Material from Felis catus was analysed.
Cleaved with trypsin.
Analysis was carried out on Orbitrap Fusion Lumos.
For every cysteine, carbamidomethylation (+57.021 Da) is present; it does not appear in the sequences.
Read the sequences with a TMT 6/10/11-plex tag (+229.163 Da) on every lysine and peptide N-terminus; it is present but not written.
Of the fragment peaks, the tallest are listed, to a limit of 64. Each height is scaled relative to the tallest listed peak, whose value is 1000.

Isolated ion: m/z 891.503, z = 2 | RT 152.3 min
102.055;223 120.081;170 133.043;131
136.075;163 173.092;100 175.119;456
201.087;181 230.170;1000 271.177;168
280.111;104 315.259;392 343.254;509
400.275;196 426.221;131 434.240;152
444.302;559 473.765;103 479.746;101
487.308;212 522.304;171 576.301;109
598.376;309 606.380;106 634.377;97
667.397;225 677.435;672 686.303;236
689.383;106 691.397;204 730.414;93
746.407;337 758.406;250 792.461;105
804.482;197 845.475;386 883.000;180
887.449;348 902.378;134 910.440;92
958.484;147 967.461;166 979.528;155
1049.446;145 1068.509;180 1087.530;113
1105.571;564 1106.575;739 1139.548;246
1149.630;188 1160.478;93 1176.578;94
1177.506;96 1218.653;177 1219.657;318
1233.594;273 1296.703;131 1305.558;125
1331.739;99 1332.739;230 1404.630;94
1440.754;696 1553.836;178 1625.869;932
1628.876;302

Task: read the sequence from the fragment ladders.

Precursor m/z 891.503 at 2+ works out to 1780.991 Da neutral mass.

y series read C-terminus first; origin at water plus a proton (19.018):
y1 175.119: +156.101 = R
y? 677.435: +502.316 = an unassigned stretch
y? 792.461: +115.026 = D
Interval from the last y ion to the full peptide (MH+): 989.54 = an unassigned stretch

b ladder from the N-terminus, baseline proton = 1.007:
b1 343.254: +342.247 = L/I with the terminal +229.16
b2 400.275: +57.021 = G
b3 487.308: +87.033 = S
b4 634.377: +147.069 = F
b5 691.397: +57.020 = G
b6 804.482: +113.085 = L/I
b? 1105.571: +301.089 = maybe D + W; order not shown
b? 1218.653: +113.082 = L/I
b? 1331.739: +113.086 = L/I
Last b ion to whole peptide (MH+, less water): 432.25 = an unassigned stretch

From b 804.482, y 792.461 and the neutral mass: 186.06 = maybe W, or A + D, or E + G; order not shown
From b 1331.739, y 175.119 and the neutral mass: 276.15 = maybe L/I + Y; order not shown

That gives LGSFGL(186.06 Da)DLL(276.15 Da)R; these steps do not settle the rest. L stands for leucine or isoleucine, which have the same mass.

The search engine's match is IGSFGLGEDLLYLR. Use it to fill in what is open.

Gap 186.06 -> GE (186.064)
Gap 276.15 -> YL (276.147)
The whole peptide comes to 1780.993 Da, against 1780.991 measured.

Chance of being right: 99%
Labelled peaks: 102.055: Imm-E, 120.081: Imm-F, 136.075: Imm-Y, 175.119: y1, 230.170: whole tag, 271.177: y2-NH3, 315.259: a1, 343.254: b1, 400.275: b2, 434.240: y3-NH3, 487.308: b3, 606.380: a4, 634.377: b4, 677.435: y5, 691.397: b5, 792.461: y6, 804.482: b6, 1105.571: b9, 1106.575: b9 iso1, 1218.653: b10, 1331.739: b11